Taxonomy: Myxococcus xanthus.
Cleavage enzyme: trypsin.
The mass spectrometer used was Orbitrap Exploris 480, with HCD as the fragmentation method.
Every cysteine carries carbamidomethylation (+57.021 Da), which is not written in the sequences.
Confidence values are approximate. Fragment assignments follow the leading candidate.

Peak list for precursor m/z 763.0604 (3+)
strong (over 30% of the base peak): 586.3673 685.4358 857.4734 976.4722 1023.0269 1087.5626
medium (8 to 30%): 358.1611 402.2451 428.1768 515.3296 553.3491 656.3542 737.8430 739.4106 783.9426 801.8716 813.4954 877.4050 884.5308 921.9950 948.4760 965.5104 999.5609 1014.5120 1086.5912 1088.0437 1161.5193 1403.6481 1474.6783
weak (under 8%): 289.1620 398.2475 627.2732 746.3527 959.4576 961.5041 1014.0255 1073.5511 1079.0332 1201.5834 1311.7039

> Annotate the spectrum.
289.1620 y2 +NR | 402.2451 y3 +L | 515.3296 y4 +L | 586.3673 y5 +A | 685.4358 y6 +V | 813.4954 y7 +Q | 884.5308 y8 +A | 999.5609 y9 +D | 1086.5912 y10 +S | 1311.7039 y12 +PQ | 656.3542 y12 2+ | 783.9426 y14 2+ +RV | 857.4734 y15 2+ +F | 921.9950 y16 2+ +E | 965.5104 y17 2+ +S | 1023.0269 y18 2+ +D | 358.1611 b3 +LED | 877.4050 b7 | 976.4722 b8 +V | 1201.5834 b10 +PQ | 1403.6481 b12 +SD | 1474.6783 b13 +A | 737.8430 b13 2+ | 801.8716 b14 2+ +Q | 1014.0255 y18-H2O 2+ | 1014.5120 y18-NH3 2+ | 1079.0332 y19-NH3 2+ | 948.4760 a8 | 428.1768 internal-PQSD | 627.2732 internal-PQSDAQ

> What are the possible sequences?
LEDSEFRVPQSDAQVALLNR [99%]